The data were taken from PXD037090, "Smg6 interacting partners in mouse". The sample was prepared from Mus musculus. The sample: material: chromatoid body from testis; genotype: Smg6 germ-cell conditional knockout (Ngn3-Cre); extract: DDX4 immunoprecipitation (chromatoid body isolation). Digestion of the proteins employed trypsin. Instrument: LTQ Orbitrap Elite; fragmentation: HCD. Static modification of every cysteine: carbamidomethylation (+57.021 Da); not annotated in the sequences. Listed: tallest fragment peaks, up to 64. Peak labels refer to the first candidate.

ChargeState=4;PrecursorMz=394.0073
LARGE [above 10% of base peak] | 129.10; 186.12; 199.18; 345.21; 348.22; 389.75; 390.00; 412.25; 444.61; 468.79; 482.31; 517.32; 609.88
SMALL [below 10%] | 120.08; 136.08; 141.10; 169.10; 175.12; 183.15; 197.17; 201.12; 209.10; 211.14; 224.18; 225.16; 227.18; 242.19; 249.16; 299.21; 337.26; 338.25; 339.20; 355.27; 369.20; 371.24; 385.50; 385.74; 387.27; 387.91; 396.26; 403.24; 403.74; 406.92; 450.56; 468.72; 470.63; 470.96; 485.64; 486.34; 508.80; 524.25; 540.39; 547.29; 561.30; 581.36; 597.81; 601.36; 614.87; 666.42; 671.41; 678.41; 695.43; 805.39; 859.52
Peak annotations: 175.12 (y1 +R) | 371.24 (y3 +PV) | 186.12 (y3^2+) | 695.43 (y6 +PAR) | 348.22 (y6^2+) | 412.25 (y7^2+ +Q) | 468.79 (y8^2+ +L) | 517.32 (y9^2+ +P) | 345.21 (y9^3+) | 581.36 (y10^2+ +K) | 387.91 (y10^3+) | 609.88 (y11^2+ +G) | 406.92 (y11^3+) | 666.42 (y12^2+ +I) | 444.61 (y12^3+) | 482.31 (y13^3+ +L) | 242.19 (b2 +KL) | 355.27 (b3 +I) | 540.39 (b5 +GK) | 678.41 (y6-17) | 403.74 (y7-17^2+) | 508.80 (y9-17^2+) | 601.36 (y11-17^2+) | 224.18 (b2-18) | 225.16 (b2-17) | 337.26 (b3-18) | 338.25 (b3-17) | 389.75 (precursor-17^4+) | 141.10 (PA-28 internal) | 169.10 (PA internal) | 183.15 (PL-28 internal) | 199.18 (LI-28 internal) | 211.14 (PL internal) | 227.18 (LI internal) | 299.21 (IGK internal) | 339.20 (PLQ internal) | 396.26 (IGKP internal) | 390.00 (precursor-17^4+ 13C)
Candidate: KLIGKPLQPARPVR (confidence 0.99)
Precursor mass error: +0.8 ppm
Residues whose order the peaks leave open: P9-R11, P12-V13